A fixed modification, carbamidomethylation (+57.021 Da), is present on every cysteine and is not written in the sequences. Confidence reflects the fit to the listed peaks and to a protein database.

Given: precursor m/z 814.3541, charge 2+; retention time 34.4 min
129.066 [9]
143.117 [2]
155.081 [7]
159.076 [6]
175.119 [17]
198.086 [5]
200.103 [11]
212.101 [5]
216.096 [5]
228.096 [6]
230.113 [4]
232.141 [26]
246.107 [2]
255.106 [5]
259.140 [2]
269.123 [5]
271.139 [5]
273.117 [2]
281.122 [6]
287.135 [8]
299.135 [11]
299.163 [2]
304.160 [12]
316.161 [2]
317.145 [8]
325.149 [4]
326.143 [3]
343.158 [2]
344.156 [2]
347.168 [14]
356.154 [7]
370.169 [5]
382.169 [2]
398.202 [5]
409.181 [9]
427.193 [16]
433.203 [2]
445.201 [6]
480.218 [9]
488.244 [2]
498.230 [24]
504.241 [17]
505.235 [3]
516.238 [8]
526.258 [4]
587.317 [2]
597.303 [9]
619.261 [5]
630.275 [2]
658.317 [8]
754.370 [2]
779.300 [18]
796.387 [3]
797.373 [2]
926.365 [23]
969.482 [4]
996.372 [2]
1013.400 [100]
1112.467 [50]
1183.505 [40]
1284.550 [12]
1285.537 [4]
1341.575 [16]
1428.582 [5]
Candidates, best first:
1) AGASGTAVSFCDAEER (prob. 99%)
Modified residues: only the fixed ones | Molecular formula: C65H102N20O27S | Error: -0.5 ppm | Intensity explained: 74% | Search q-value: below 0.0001 | From protein: DEAD-box ATP-dependent RNA helicase RhpA (MXAN_4081, Q1D514) | Position in protein: 338-353 | Taxon: Myxococcus xanthus | Precursor neutral mass: 1626.694 Da | Stretches of unproven order: A1-G2
Peak identities:
129.066 [9] (b_2)
143.117 [2] (unknown)
155.081 [7] (unknown)
159.076 [6] (internal-AS)
175.119 [17] (y_1)
198.086 [5] (internal-GAS-H2O)
200.103 [11] (b_3)
212.101 [5] (internal-GTA-H2O)
216.096 [5] (internal-GAS)
228.096 [6] (internal-SGT-H2O)
230.113 [4] (internal-GTA)
232.141 [26] (unknown)
246.107 [2] (internal-SGT)
255.106 [5] (unknown)
259.140 [2] (a_4)
269.123 [5] (b_4-H2O)
271.139 [5] (unknown)
273.117 [2] (internal-GASG)
281.122 [6] (unknown)
287.135 [8] (b_4)
299.135 [11] (unknown)
299.163 [2] (unknown)
304.160 [12] (y_2)
316.161 [2] (a_5)
317.145 [8] (internal-ASGT)
325.149 [4] (unknown)
326.143 [3] (b_5-H2O)
343.158 [2] (unknown)
344.156 [2] (b_5)
347.168 [14] (unknown)
356.154 [7] (unknown)
370.169 [5] (unknown)
382.169 [2] (unknown)
398.202 [5] (unknown)
409.181 [9] (unknown)
427.193 [16] (b_6-H2O)
433.203 [2] (y_3)
445.201 [6] (b_6)
480.218 [9] (unknown)
488.244 [2] (a_7)
498.230 [24] (b_7-H2O)
504.241 [17] (y_4)
505.235 [3] (unknown)
516.238 [8] (b_7)
526.258 [4] (unknown)
587.317 [2] (unknown)
597.303 [9] (b_8-H2O)
619.261 [5] (y_5)
630.275 [2] (unknown)
658.317 [8] (unknown)
754.370 [2] (unknown)
779.300 [18] (y_6)
796.387 [3] (unknown)
797.373 [2] (unknown)
926.365 [23] (y_7)
969.482 [4] (unknown)
996.372 [2] (y_8-NH3)
1013.400 [100] (y_8)
1112.467 [50] (y_9)
1183.505 [40] (y_10)
1284.550 [12] (y_11)
1285.537 [4] (unknown)
1341.575 [16] (y_12)
1428.582 [5] (unknown)

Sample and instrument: The sample under study is from Myxococcus xanthus DK 1622. The protein sample was treated with trypsin for digestion. Run on Q Exactive.